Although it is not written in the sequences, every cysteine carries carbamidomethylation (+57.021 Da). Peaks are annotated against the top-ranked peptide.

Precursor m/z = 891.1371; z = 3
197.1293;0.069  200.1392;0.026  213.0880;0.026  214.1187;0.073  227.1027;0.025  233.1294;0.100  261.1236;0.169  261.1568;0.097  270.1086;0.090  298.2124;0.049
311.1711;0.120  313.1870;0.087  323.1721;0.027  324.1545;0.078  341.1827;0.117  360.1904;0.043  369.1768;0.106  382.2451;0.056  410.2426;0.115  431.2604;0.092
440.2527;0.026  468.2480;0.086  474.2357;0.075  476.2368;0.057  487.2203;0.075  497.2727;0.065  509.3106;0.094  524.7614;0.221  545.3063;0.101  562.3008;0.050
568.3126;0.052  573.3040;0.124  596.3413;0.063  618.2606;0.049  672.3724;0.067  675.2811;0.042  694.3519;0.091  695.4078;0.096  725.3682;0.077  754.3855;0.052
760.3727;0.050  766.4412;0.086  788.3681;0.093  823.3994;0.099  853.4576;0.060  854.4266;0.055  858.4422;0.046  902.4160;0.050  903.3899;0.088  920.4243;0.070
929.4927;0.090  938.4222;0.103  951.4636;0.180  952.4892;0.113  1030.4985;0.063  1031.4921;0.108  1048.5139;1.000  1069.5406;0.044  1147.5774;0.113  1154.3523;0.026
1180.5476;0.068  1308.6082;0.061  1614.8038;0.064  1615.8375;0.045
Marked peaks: 197.1293 int PV, 200.1392 int AK, 213.0880 int PD, 214.1187 int VN, 227.1027 int PE, 233.1294 a2, 261.1236 b2, 261.1568 y2, 270.1086 int PDG, 298.2124 int VVV, 311.1711 int PVN, 313.1870 int VNV, 324.1545 int PPE, 341.1827 int KPD, 360.1904 b3, 369.1768 int PDGV, 410.2426 int PVNV, 431.2604 y4, 468.2480 int PDGVV, 474.2357 b4, 476.2368 y8 2+, 487.2203 int PPEY, 509.3106 int PVNVV, 524.7614 y9 2+, 545.3063 a5, 562.3008 y5, 573.3040 b5, 618.2606 int PPEYM, 672.3724 b6, 675.2811 int PPEYMG, 725.3682 y6, 858.4422 b7, 929.4927 b8, 951.4636 y8, 1030.4985 y9-H2O, 1031.4921 y9-NH3, 1048.5139 y9, 1147.5774 y10, 1614.8038 y15
Possible sequences:
  YPVNVVWAKPDGVVVPPEYMGLNK [near certain]
Mods: none
Error: +0.6 ppm
Intensity explained: 72%
Cleavages seen: 15 of 23
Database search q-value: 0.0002
Organism: Dreissena polymorpha
Order not fixed by the main ion series: Y1-P2, P10-V14, P17-E18, G21-L22, N23-K24

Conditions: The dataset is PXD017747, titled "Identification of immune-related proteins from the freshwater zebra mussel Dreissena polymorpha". This sample is of Dreissena polymorpha origin. Proteolysis: trypsin. Analysis was carried out on Q Exactive HF.